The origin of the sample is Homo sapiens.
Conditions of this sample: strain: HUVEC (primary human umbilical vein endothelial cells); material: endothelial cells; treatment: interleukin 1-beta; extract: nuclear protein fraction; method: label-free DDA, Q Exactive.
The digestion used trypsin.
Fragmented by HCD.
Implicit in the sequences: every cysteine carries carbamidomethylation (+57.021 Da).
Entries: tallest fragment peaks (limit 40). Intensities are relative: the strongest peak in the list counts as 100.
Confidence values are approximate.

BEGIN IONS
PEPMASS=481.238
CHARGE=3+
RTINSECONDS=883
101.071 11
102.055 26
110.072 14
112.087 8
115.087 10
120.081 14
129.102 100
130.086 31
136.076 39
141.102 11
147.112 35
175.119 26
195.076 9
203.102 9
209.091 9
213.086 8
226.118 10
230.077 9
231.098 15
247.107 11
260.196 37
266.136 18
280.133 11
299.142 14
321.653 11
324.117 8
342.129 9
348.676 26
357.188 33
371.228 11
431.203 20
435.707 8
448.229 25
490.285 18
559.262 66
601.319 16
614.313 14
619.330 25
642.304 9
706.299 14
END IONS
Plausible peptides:
1) EYRQM(+15.99)VETELK | probable
Measured neutral mass: 1440.692 Da
Interpreted peaks: 129.10 y_1-H2O+ | 559.26 b_4-H2O+ | 136.08 imm(Y) | 260.20 y_2+ | 147.11 y_1+ | 130.09 y_1-NH3+ | 102.06 a_1+ | 448.23 int(YRQ) | 619.33 y_5+ | 431.20 b_3-H2O+ | 490.29 y_4+ | 601.32 y_5-H2O+ | 231.10 int(ET) | 706.30 b_5-H2O+ | 371.23 y_3-H2O+ | 280.13 b_4-H2O++ | 101.07 imm(Q) | 203.10 int(ET-CO) | 213.09 int(ET-H2O) | 112.09 imm(R-NH3)